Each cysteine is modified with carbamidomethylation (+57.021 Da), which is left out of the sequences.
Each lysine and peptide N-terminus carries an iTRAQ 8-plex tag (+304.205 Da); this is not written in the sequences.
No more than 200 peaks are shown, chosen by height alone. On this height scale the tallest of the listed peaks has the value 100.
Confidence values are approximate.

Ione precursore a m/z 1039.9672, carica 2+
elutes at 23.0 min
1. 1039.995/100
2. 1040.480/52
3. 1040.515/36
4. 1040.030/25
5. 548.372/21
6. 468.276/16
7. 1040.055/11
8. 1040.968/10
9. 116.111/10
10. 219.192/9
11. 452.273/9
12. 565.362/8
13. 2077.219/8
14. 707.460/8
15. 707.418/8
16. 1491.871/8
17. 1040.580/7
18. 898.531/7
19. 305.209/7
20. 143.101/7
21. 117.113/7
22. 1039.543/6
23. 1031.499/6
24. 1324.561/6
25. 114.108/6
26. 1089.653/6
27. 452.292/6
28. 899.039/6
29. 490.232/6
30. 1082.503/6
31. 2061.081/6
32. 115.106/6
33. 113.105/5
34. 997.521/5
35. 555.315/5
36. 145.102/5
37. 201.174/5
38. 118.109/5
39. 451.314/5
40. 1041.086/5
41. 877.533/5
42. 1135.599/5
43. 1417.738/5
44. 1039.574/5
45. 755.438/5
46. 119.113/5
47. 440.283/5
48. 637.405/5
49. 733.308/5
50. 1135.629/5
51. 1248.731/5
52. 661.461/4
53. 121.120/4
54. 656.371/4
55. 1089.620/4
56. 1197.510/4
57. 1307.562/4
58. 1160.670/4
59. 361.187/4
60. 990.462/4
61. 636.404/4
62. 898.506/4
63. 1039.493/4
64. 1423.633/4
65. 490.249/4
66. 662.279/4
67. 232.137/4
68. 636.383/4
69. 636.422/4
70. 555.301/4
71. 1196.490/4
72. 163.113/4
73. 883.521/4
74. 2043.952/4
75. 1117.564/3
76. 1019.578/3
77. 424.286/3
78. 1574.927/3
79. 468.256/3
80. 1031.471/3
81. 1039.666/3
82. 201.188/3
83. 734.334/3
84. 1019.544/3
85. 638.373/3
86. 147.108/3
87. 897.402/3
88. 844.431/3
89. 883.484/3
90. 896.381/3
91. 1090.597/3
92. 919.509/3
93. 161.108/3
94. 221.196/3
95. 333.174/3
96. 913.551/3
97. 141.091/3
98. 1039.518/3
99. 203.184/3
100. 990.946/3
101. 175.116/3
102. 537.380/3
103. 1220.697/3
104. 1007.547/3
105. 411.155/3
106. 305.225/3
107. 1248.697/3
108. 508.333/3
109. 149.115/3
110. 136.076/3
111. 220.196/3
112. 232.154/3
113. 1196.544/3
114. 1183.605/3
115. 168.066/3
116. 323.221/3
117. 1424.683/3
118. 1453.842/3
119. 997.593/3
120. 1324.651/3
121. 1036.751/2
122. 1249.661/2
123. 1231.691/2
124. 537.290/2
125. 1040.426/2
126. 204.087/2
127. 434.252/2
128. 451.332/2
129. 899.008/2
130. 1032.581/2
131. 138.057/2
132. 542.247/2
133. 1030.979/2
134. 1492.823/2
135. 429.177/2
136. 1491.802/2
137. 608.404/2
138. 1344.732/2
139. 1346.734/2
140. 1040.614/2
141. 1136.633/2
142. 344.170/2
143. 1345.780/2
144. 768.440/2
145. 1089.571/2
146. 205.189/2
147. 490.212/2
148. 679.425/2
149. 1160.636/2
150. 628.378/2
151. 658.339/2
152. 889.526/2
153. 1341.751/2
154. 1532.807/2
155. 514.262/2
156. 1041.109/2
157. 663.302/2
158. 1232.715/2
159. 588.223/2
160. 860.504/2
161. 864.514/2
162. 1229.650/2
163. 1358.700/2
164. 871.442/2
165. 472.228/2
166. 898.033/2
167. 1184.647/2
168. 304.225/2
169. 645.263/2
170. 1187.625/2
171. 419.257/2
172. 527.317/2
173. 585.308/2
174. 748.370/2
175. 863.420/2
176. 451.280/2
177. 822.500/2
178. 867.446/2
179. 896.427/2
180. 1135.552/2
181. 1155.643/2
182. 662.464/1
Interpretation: YSTVQNWYAGDEEGR - 0.99
Modifications: only the fixed ones
Formula: C84[13C]7H131N24[15N]O31
Calculated mass: 2077.9648 Da
Precursor mass error: -21.6 ppm
Bond coverage: 13 of 14
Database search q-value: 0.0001
Interpreted peaks: 113.105 reporter ion; 114.108 reporter ion; 115.106 reporter ion; 116.111 reporter ion; 117.113 reporter ion; 118.109 reporter ion; 119.113 reporter ion; 121.120 reporter ion; 136.076 Y immonium; 175.116 y1; 232.137 y2; 361.187 y3; 440.283 a1; 468.276 b1; 490.232 y4; 527.317 a2; 537.290 b2-H2O; 555.315 b2; 588.223 y5-NH3; 656.371 b3; 662.279 y6; 733.308 y7; 755.438 b4; 883.484 b5; 896.381 y8; 997.521 b6; 1030.979 parent-H2O²⁺; 1031.471 parent-NH3²⁺; 1039.995 parent²⁺; 1183.605 b7; 1196.490 y10; 1324.561 y11; 1417.738 b9; 1423.633 y12

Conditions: Organism: Arachis hypogaea. Experimental condition: run type: fraction series; material: shell; extract: high-pH reversed-phase peptide fraction; itraq channels: mixed treatment conditions. Proteins were proteolysed with trypsin. The instrument was TripleTOF 5600.